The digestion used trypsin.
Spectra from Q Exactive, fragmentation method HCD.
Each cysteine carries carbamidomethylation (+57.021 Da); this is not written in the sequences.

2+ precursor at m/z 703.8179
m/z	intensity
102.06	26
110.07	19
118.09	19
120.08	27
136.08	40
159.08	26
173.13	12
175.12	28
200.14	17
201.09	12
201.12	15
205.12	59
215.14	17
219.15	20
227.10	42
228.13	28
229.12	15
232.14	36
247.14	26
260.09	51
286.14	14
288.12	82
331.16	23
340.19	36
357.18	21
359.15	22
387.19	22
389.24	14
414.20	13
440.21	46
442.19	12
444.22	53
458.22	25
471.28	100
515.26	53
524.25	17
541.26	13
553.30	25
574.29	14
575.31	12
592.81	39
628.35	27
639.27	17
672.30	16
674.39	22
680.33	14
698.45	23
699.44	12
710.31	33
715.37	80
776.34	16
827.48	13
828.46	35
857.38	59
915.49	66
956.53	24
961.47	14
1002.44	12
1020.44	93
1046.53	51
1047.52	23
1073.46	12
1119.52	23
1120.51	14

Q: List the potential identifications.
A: {"TGEVYFADSFDR": "99%"}

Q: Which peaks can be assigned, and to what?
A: y1 = 175.12 | y4 = 524.25 | y5 = 639.27 | y6 = 710.31 | y7 = 857.38 | y8 = 1020.44 | y9 = 1119.52 | b2 = 159.08 | b3 = 288.12 | b4 = 387.19 | y8-H2O = 1002.44 | int. GEV = 286.14 | Imm-E = 102.06 | Imm-F = 120.08 | Imm-Y = 136.08

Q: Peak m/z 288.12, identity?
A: The peak at m/z 288.12 belongs to b3, i.e. the first 3 residues (TGE), charge 1+.

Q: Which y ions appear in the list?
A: y1, y4, y5, y6, y7, y8 and y9.